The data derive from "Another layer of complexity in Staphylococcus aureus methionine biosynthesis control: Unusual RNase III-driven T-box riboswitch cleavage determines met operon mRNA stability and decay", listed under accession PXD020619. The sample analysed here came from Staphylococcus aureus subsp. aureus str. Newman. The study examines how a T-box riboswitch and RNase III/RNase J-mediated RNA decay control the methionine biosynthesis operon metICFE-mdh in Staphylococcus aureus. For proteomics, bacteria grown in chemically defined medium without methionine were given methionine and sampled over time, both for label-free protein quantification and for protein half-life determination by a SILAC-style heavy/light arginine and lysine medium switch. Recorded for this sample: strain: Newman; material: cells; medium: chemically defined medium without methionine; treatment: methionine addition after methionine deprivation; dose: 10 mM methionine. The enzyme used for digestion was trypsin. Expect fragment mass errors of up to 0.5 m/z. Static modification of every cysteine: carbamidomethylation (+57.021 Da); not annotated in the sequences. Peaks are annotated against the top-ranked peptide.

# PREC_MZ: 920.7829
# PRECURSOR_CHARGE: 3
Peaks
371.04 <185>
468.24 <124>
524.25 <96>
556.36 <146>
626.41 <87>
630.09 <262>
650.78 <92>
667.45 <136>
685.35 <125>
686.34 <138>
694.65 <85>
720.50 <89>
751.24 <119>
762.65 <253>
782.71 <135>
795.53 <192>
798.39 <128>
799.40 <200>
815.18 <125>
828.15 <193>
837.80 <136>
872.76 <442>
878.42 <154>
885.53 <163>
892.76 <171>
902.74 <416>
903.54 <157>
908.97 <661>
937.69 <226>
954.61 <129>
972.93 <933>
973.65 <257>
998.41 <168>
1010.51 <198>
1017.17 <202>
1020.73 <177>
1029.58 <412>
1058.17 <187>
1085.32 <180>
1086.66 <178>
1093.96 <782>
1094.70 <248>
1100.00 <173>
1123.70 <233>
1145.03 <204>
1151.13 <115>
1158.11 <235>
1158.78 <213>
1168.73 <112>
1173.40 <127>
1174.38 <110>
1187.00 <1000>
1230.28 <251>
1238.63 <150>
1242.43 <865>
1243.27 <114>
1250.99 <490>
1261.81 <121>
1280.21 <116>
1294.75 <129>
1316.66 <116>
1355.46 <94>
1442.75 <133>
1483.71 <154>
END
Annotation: 468.24 [y4] | 556.36 [b5-H2O] | 667.45 [y6] | 685.35 [b6-H2O or y12-H2O++] | 686.34 [b6-NH3] | 694.65 [y12++] | 751.24 [y13++ or b13++] | 795.53 [y7] | 798.39 [b7-H2O] | 799.40 [b7-NH3 or y14-H2O++] | 878.42 [y23+++] | 937.69 [y16++] | 972.93 [y17++] | 998.41 [b9-H2O] | 1029.58 [y18++] | 1093.96 [y19++] | 1123.70 [y10] | 1158.78 [y20++] | 1187.00 [y21++] | 1230.28 [b22-H2O++] | 1242.43 [y22-H2O++ or b11-H2O] | 1250.99 [y22++] | 1294.75 [b23-H2O++] | 1316.66 [y23++]
Candidate sequences:
* QMQGEEIAEEDLQK[+8.0142]AQEQAQAIEK[+8.0142] (0.99)
Mods: a heavy SILAC label on K14 and a heavy SILAC label on K24; Calculated mass: 2759.3255 Da; Explained intensity: 50%; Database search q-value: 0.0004; Organism: Staphylococcus aureus; Observed mass: 2759.327 Da; Order not fixed by the main ion series: E9-L12, Q13-K14, A15-E17, A19-Q20, A21-K24